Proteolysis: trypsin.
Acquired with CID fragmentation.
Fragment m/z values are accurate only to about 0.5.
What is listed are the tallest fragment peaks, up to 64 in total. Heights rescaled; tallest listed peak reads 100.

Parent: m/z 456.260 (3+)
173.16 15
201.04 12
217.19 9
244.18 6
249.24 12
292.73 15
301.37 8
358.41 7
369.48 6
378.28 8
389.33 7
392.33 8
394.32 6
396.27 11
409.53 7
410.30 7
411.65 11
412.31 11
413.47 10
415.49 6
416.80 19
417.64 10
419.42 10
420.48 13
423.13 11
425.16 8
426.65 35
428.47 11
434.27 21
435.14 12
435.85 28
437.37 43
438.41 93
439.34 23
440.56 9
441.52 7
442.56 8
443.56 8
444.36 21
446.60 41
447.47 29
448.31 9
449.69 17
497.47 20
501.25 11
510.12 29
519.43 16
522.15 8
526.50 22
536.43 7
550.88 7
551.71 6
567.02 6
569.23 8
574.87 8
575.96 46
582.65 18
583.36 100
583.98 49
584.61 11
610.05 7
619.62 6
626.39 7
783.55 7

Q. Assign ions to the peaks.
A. 301.37 = y3 +PGK; 497.47 = y5 +PV; 249.24 = y5²⁺; 519.43 = y10²⁺; 575.96 = y11²⁺ +I; 626.39 = y12²⁺ +T; 217.19 = b2 +DT; 583.36 = b5 +IRP; 783.55 = b7 +SI; 392.33 = b7²⁺; 435.85 = b8²⁺ +S; 582.65 = b11²⁺ +PVP

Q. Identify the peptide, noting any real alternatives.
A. DTIRPSISPVPGK (high)

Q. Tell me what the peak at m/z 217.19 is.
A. What appears at m/z 217.19 is b2, namely the first 2 residues (DT), charge 1+.

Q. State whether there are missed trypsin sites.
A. No missed cleavages.